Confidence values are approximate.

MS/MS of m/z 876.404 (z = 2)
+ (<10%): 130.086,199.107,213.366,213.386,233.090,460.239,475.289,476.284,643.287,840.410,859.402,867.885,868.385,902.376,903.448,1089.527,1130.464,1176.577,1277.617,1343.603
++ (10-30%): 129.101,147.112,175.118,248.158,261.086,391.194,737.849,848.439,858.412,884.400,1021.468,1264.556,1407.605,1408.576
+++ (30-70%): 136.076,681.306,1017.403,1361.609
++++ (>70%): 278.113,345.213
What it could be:
  YNLPNEHNYFDPTK: 99%
Mods: none
Formula: C80H110N20O25
Matched intensity: 71%
Bond coverage: 9 of 13
Peak annotations:
147.112 → y1
248.158 → y2
345.213 → y3
460.239 → y4
884.400 → y7
1021.468 → y8
1264.556 → y10
1361.609 → y11
681.306 → y11++
737.849 → y12++
278.113 → b2
391.194 → b3
868.385 → b7
1407.605 → b11
129.101 → y1-H2O
130.086 → y1-NH3
1343.603 → y11-H2O
261.086 → b2-NH3
867.885 → prec-NH3++
199.107 → internal PT
136.076 → imm(Y)

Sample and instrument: The material is from Maribacter sp. MAR_2009_72. Sample conditions: strain: MAR_2009_72 (DSM 29384); material: cells; medium: HaHa_100V with 0.3 g/L casamino acids; treatment: galactose; dose: 2 g/L; time: harvest at OD600 0.25. Peptides were generated by digestion with trypsin. Instrument: Q Exactive HF (fragmentation by HCD).